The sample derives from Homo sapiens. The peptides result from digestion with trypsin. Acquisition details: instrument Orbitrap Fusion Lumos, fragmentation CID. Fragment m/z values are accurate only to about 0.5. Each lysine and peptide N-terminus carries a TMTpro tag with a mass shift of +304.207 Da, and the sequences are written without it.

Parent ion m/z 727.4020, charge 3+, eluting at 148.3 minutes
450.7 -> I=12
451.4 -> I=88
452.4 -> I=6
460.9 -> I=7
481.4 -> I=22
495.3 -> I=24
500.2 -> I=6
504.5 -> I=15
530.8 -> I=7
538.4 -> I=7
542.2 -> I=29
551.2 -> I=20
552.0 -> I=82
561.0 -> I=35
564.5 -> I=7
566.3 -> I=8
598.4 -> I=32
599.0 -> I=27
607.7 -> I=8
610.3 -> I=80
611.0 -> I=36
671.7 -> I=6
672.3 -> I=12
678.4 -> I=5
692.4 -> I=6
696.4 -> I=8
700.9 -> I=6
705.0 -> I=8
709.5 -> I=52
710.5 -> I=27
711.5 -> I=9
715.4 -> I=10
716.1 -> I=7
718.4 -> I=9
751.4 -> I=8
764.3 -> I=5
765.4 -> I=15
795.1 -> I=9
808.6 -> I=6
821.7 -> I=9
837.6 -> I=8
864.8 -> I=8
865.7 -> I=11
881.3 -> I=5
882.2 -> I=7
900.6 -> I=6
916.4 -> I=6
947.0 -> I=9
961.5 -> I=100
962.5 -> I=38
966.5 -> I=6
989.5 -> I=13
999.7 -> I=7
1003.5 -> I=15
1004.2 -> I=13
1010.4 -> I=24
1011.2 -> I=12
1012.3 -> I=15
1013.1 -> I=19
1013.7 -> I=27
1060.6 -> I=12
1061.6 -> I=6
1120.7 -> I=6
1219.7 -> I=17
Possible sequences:
1. FPELESLVPNALDYIR	good, 90%
Calculated monoisotopic mass: 2179.1850 Da
Precursor error: -0.4 ppm
Organism: Homo sapiens
Precursor neutral mass: 2179.184 Da
Residues the ladder does not order: F1-E3, L4-L7, P9-N10
Explained peaks: y3 at 451.4, y8²⁺ at 481.4, y9²⁺ at 530.8, b7²⁺ at 561.0, y4 at 566.3, b8²⁺ at 610.3, b3 at 678.4, b10²⁺ at 716.1, b11²⁺ at 751.4, b13²⁺ at 865.7, b14²⁺ at 947.0, y8 at 961.5, y8+i at 962.5, b6-H2O at 989.5, b15²⁺ at 1003.5, y9 at 1060.6, y9+i at 1061.6, b7 at 1120.7, b8 at 1219.7